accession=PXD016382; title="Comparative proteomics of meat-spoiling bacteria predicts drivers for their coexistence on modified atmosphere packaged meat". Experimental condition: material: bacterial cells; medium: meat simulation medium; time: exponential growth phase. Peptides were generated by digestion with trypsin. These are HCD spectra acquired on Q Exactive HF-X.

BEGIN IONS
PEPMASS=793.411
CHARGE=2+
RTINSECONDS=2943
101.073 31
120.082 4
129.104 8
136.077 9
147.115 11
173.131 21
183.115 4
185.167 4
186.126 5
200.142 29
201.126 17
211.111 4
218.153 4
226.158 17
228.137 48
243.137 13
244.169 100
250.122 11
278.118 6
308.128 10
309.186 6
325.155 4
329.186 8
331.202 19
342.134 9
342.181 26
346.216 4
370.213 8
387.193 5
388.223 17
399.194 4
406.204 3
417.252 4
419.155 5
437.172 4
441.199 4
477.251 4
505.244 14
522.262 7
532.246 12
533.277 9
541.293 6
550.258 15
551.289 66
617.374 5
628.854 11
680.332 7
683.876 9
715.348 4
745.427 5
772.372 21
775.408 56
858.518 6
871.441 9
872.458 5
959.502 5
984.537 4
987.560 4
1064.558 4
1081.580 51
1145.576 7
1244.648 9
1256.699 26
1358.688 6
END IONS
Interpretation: NLNYPLVGYQNYK (fairly confident, 90%)
PTMs: none
Cleavages seen: 7 of 12
Neutral mass: 1584.807 Da
Order taken from the database: N1-L2, P5-L6, Y9-Y12
Fragment matches:
101.073 imm(Q)
129.104 y1-H2O
136.077 imm(Y)
147.115 y1
200.142 a2
211.111 b2-NH3
228.137 b2
325.155 b3-NH3
342.181 b3
477.251 a4
505.244 b4
541.293 y9++
715.348 y5
772.372 y6
871.441 y7
1064.558 y9-NH3
1081.580 y9
1145.576 b10-NH3
1244.648 y10
1358.688 y11
Probable second peptide in the scan: SLQPTAEIQSLAAQK (2+), giving b2 201.126, b3 329.186, y4 417.252, y7 745.427, y8 858.518, y9 987.560, y12 1256.699